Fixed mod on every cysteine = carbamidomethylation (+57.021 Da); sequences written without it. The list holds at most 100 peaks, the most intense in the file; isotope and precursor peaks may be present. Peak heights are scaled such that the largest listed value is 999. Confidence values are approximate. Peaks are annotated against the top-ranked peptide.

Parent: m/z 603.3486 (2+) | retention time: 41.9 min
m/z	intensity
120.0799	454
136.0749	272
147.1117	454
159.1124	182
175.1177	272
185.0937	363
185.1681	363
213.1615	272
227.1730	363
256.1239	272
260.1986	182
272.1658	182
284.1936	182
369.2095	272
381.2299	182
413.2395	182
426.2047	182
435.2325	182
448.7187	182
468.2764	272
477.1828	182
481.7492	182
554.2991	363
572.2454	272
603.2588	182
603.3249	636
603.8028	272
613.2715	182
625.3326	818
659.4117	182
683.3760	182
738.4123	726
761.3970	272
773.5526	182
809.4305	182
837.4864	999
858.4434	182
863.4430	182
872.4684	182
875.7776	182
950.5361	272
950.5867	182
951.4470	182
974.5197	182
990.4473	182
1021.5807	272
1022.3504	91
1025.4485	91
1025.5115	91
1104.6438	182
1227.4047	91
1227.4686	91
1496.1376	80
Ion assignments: 147.11 y1 +K, 554.30 y4 +YLM, 625.33 y5 +A, 738.41 y6 +I, 837.49 y7 +V, 950.59 y8 +I, 185.09 b2 +SP, 256.12 b3 +A, 369.21 b4 +I, 468.28 b5 +V, 284.19 internal-AIV, 136.07 imm(Y)
Peptide call: SPAIVIAYLMK
How sure: 99%
Monoisotopic mass: 1204.6890 Da
Bond coverage: 7 of 10
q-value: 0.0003
Protein: Protein-tyrosine-phosphatase (CEY00_Acc14945, A0A2R6QT86)
Position in protein: 133-143
Taxon: Actinidia chinensis

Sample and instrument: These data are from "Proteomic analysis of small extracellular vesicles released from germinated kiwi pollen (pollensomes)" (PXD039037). The sample originates from Actinidia chinensis. Recorded for this sample: material: extracellular vesicles from pollen; treatment: germinated pollen; medium: germination medium (10% sucrose, boric acid, calcium nitrate). The proteins were cleaved with trypsin. Spectrometer: TripleTOF 6600.